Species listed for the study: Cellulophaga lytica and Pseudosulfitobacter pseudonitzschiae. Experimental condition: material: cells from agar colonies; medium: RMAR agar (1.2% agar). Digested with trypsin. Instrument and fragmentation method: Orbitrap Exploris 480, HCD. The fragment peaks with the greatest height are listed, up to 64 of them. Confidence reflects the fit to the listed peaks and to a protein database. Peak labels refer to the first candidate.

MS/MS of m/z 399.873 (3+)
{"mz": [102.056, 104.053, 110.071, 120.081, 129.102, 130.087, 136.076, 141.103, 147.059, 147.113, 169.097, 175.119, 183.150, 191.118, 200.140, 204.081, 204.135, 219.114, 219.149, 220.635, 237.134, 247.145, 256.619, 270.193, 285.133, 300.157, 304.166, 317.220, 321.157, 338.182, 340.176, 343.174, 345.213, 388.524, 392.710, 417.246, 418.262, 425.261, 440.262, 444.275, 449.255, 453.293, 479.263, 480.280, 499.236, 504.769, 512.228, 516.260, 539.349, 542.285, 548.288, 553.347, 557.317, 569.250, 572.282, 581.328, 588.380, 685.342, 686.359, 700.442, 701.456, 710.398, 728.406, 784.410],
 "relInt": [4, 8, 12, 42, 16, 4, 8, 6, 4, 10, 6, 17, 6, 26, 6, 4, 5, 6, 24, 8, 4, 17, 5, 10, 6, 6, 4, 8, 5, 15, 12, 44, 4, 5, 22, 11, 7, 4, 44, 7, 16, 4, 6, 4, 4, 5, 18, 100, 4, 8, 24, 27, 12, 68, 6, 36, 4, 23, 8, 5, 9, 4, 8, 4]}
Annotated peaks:
175.119 y1 +R
304.166 y2 +E
417.246 y3 +I
548.288 y4 +M
685.342 y5 +H
343.174 y5 2+
784.410 y6 +V
392.710 y6 2+
449.255 y7 2+ +L
542.285 y9 2+ +GE
504.769 y8-H2O 2+
300.157 internal-GEL
479.263 internal-ELVH
102.056 imm E
104.053 imm M
110.071 imm H
Rank 1: NGELVHMIER
Reliability: 0.99
Modified residues: none
Elemental formula: C50H84N16O16S
Calculated mass: 1196.5972 Da
Explained intensity: 25%
Cleavages seen: 8 of 9
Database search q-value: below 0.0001
Source protein: Uncharacterized protein (Celly_1600, F0RA80)
Protein's organism: Cellulophaga lytica
Order taken from the database: G2-E3